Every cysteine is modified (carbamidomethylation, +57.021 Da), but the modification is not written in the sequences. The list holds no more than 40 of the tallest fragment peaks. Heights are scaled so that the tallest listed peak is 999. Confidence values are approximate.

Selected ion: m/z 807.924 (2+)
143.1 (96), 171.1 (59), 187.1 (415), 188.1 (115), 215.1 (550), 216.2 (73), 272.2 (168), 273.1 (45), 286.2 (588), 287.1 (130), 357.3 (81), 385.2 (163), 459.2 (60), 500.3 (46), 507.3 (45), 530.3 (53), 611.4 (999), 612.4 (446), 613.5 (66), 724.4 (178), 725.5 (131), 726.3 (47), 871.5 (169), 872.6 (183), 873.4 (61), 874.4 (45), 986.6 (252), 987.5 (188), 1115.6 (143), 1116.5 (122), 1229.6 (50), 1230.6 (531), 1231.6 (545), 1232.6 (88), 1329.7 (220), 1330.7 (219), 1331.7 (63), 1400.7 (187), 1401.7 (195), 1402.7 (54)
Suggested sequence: TLAVDEN(+0.98)FLPELPR [95%]
Calculated monoisotopic mass: 1613.8301 Da
Source protein: Leucine-rich repeat-containing protein 7 (LRRC7, Q96NW7)
Residues the ladder does not order: T1-L2, P10-L12, P13-R14
Ions assigned:
y5 611.4
b3 286.2
b2 215.1
y10 1230.6
y5 iso1 612.4
a2 187.1
y8 986.6
y11 1329.7
y11 iso1 1330.7
y12 iso1 1401.7
y8 iso1 987.5
y12 1400.7
y6 724.4
y7 871.5
y2 272.2
y3 or b4 385.2
y9 1115.6
y9 iso1 1116.5
a4 357.3
b5 500.3

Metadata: Source organism: Homo sapiens. The sample: strain: HEK293T; material: cells; treatment: biotin; extract: streptavidin pull-down of biotinylated proteins. Digested with trypsin. MS/MS on Orbitrap Fusion, fragmentation by HCD. The fragment scans are low resolution (about ±0.5 m/z).